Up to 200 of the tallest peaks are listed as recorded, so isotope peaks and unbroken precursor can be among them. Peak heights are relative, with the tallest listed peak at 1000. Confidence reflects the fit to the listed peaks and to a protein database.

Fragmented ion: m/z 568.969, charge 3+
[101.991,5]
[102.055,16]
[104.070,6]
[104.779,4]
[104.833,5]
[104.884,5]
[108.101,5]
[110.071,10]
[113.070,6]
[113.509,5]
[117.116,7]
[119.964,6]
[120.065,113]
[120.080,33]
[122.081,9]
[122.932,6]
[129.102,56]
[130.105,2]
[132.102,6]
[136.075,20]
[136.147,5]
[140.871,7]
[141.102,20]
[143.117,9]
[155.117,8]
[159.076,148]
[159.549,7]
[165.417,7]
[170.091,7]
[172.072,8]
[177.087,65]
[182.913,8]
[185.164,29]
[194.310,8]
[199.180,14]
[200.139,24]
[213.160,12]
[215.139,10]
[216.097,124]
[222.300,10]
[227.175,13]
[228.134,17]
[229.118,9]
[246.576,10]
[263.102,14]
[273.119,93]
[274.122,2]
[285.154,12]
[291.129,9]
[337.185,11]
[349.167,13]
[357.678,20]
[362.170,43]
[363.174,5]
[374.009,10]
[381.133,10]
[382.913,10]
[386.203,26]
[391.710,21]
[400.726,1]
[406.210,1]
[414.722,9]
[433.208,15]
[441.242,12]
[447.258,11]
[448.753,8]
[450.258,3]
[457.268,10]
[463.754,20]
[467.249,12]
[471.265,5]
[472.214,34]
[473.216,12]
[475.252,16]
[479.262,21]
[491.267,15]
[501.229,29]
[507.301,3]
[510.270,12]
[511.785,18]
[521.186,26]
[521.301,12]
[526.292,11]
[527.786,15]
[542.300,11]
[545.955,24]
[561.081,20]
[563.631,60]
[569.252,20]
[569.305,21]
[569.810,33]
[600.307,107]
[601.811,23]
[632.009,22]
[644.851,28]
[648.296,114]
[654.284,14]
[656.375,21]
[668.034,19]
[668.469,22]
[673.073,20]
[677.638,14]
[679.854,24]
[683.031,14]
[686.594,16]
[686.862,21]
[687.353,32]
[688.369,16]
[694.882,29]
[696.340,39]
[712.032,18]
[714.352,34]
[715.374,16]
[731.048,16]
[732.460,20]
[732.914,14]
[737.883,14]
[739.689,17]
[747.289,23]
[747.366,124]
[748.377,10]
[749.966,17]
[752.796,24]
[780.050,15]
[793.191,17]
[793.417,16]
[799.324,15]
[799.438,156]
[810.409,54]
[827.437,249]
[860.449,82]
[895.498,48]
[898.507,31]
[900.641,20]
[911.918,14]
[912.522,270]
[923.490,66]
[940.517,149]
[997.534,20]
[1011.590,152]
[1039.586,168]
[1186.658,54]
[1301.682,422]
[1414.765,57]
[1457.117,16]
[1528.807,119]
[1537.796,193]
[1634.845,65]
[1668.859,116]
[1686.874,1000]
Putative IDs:
1) REGEKNILVFDLGGGT (secure)
Mods: none | Bonds covered: 11 of 15 | Source protein: Endoplasmic reticulum chaperone BiP (HSPA5, Q0VCX2) | Residues: 215-230 | Organism: Bos taurus | Order not shown by the fragments: R1-E4
Assigned peaks:
- 1301.68: b11
- 912.52: a8
- 827.44: b7
- 1039.59: b9
- 799.44: a7
- 1011.59: a9
- 940.52: b8
- 159.08: y2-H2O
- 747.37: y8-H2O
- 216.10: y3-H2O
- 1528.81: b14
- 648.30: y7-H2O
- 120.07: y1
- 600.31: b5
- 273.12: y4-H2O
- 860.45: y9-H2O
- 923.49: b8-NH3
- 177.09: y2
- 1414.77: b12
- 1186.66: b10
- 810.41: b7-NH3
- 362.17: internal VFD
- 696.34: b6-H2O
- 472.21: b4
- 714.35: b6
- 120.08: F immonium
- 501.23: y6-H2O
- 185.16: internal LV-CO
- 386.20: y5-H2O
- 200.14: internal NI-CO
- 357.68: b6 2+
- 511.79: b9-NH3 2+
- 228.13: internal NI
- 475.25: internal LVFD
- 793.42: b15 2+
- 102.06: y1-H2O
- 433.21: internal FDLG
- 263.10: internal FD
- 199.18: internal IL-CO
- 349.17: b6-NH3 2+
- 227.18: internal IL
- 473.22: b4 iso1
- 285.15: internal LGGG
- 213.16: internal LV
- 748.38: y8-H2O iso1
- 291.13: y4
- 229.12: internal DL
- 172.07: internal GGG
- 363.17: internal VFD iso1
- 274.12: y4-H2O iso1

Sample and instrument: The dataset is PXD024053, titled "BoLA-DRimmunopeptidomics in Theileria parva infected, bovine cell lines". Taxon: Bos taurus. The analysis was done without digesting the sample with a protease.